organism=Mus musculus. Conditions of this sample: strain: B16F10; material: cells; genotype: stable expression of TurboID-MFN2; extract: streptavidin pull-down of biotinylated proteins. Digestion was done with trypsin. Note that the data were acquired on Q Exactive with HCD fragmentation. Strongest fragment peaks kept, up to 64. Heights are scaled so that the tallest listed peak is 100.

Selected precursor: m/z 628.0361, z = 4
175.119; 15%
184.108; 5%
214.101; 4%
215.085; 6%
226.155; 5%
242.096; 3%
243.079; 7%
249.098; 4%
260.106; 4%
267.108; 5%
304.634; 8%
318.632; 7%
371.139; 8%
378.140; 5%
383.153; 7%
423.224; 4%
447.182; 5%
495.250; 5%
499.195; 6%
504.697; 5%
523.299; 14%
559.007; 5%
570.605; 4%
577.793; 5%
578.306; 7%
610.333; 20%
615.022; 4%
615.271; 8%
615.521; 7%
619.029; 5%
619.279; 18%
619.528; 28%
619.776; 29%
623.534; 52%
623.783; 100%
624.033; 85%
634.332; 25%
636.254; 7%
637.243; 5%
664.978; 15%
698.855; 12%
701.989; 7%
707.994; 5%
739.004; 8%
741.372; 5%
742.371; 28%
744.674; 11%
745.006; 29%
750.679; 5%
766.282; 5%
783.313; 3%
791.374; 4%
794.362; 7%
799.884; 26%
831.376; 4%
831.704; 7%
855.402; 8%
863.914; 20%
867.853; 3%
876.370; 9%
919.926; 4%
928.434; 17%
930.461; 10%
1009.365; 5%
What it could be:
1. QMQEHEQDSELREQMSGYKR [99%]
Modified residues: none
Bond coverage: 15 of 19
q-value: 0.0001
From protein: Serine/threonine-protein kinase TAO1 (Taok1, Q5F2E8)
Residues: 450-469
Precursor neutral mass: 2508.115 Da
Stretches of unproven order: R12-Q14, G17-K19
Peak annotations:
175.12 y1
242.10 b2-H2O
243.08 b2-NH3
249.10 internal-EH-H2O
260.11 b2
267.11 internal-EH
318.63 b5-H2O(2+)
371.14 b3-NH3
383.15 b6-H2O(2+)
423.22 y10(3+)
447.18 b7-H2O(2+)
495.25 y12(3+)
499.20 b4-H2O
504.70 b8-H2O(2+)
523.30 y4
577.79 y9(2+)
610.33 y5
623.53 parent-H2O(4+)
623.78 parent-NH3(4+)
624.03 parent-NH3(4+) M+1
634.33 y10(2+)
636.25 b5-H2O
637.24 b5-NH3
664.98 y16(3+)
698.86 y11(2+)
707.99 y17(3+)
741.37 y6
742.37 y12(2+)
750.68 y18(3+)
766.28 b6-NH3
783.31 b6
791.37 y13-NH3(2+)
794.36 y19(3+)
799.88 y13(2+)
855.40 y14-NH3(2+)
863.91 y14(2+)
876.37 b14-NH3(2+)
919.93 y15-NH3(2+)
928.43 y15(2+)
1009.37 b8-NH3